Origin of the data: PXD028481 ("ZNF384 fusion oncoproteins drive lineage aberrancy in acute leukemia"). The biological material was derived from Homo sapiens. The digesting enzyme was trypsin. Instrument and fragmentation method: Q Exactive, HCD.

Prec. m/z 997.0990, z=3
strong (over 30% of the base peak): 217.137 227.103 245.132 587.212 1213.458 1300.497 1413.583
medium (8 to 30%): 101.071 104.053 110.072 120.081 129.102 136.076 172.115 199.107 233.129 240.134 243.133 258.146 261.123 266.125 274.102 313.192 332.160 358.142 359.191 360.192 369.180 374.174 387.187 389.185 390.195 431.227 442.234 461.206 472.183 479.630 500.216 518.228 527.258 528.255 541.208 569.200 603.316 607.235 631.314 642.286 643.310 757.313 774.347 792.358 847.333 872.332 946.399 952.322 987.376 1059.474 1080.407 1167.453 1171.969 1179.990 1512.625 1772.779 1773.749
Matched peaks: 390.195 is y3 +QKD | 527.258 is y4 +H | 642.286 is y5 +D | 757.313 is y6 +D | 872.332 is y7 +D | 987.376 is y8 +D | 1213.458 is y10 +PE | 607.235 is y10++ | 1300.497 is y11 +S | 1413.583 is y12 +L | 1512.625 is y13 +V | 1772.779 is y15 +PY | 1179.990 is y20++ | 245.132 is b2 +ML | 374.174 is b3 +E | 461.206 is b4 +S | 518.228 is b5 +G | 631.314 is b6 +L | 500.216 is b5-H2O | 217.137 is a2 | 603.316 is a6 | 199.107 is int PE-CO | 227.103 is int PE | 233.129 is int PY-CO | 240.134 is int SGL-H2O | 243.133 is int LE | 258.146 is int SGL | 261.123 is int PY | 266.125 is int HQ | 274.102 is int ESG | 358.142 is int PEM | 360.192 is int PYV | 387.187 is int LESG | 587.212 is int PEMND | 101.071 is imm(Q) | 104.053 is imm(M) | 110.072 is imm(H) | 136.076 is imm(Y)
Top candidate: MLESGLPEMNDPYVLSPEDDDDHQKD
Confidence: 99%
Theoretical neutral mass: 2988.2641 Da
Precursor error: +3.7 ppm
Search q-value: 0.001
Protein: Zinc finger protein 384 (ZNF384, Q8TF68)
Protein's organism: Homo sapiens
Stretches of unproven order: M1-L2, P7-D11, P12-Y13, P17-E18, Q24-D26